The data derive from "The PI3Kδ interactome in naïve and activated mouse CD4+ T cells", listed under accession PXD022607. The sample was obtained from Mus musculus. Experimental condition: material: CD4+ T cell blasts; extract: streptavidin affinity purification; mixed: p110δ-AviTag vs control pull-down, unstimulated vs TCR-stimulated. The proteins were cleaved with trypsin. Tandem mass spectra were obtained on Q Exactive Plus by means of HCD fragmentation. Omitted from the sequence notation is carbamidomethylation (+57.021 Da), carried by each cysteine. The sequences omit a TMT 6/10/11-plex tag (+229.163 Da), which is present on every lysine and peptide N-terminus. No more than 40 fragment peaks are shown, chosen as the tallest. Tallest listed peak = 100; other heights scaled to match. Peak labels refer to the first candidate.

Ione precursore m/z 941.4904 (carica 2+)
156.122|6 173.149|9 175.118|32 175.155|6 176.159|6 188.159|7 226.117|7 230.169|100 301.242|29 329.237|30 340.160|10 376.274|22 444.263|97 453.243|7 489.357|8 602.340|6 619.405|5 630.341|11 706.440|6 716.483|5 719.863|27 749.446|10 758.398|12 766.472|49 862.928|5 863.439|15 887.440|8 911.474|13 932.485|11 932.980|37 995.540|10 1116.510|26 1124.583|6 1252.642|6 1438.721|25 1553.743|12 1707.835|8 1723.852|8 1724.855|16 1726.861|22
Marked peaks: 175.118 is y1 | 230.169 is intact tag | 301.242 is a1 | 329.237 is b1 | 444.263 is b2 | 602.340 is a3 | 619.405 is y3 | 630.341 is b3 | 719.863 is y9²⁺ | 749.446 is y4-NH3 | 758.398 is b4 | 766.472 is y4 | 887.440 is b5 | 932.485 is p-H2O²⁺ | 932.980 is p-NH3²⁺ | 995.540 is y6 | 1116.510 is b7 | 1124.583 is y7 | 1252.642 is y8 | 1438.721 is y9 | 1553.743 is y10
Likeliest peptide: VDWQENDFSKR (0.99)
Modifications: only the fixed ones
Bonds covered: 8 of 10
Taxon: Mus musculus